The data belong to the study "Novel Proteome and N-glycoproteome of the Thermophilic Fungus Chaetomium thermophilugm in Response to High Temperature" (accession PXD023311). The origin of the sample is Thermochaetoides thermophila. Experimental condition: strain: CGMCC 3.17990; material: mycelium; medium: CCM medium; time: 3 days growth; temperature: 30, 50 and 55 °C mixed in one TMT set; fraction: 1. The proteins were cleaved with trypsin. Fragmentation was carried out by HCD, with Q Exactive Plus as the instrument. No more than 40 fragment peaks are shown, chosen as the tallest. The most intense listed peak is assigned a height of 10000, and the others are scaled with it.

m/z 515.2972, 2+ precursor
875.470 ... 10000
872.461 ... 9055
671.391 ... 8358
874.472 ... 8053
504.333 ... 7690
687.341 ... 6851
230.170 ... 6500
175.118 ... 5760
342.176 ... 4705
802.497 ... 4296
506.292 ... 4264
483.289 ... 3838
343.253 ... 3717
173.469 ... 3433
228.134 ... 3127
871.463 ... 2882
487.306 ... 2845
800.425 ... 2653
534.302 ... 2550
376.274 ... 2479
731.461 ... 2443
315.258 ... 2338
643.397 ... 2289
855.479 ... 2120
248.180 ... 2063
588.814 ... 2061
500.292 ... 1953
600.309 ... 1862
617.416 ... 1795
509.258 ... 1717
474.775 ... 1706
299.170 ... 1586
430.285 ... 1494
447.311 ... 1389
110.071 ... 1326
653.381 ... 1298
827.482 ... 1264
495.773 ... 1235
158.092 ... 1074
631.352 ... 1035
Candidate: (+229.16)-LSGPSPSR
Confidence in the match: 0.99
Mods: a TMT 6/10/11-plex tag on the N-terminus
Elemental formula: C41[13C]4H77N12[15N]O14
Monoisotopic mass: 1028.5817 Da
Precursor mass error: -1.8 ppm
Explained intensity: 41%
Bond coverage: 5 of 7
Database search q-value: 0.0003
Protein: Uncharacterized protein (CTHT_0007660, G0RYR8)
Location: 124-131
Organism: Chaetomium thermophilum
Precursor neutral mass: 1028.580 Da
Residues the ladder does not order: P4-S5, P6-S7
Fragment matches: 671.391 = b5; 687.341 = y7; 230.170 = cleaved tag; 175.118 = y1; 342.176 = y3-NH3; 506.292 = prec-H2O++; 343.253 = b1; 487.306 = b3; 315.258 = a1; 643.397 = a5; 855.479 = b7; 600.309 = y6; 430.285 = b2; 653.381 = b5-H2O; 827.482 = a7; 158.092 = y1-NH3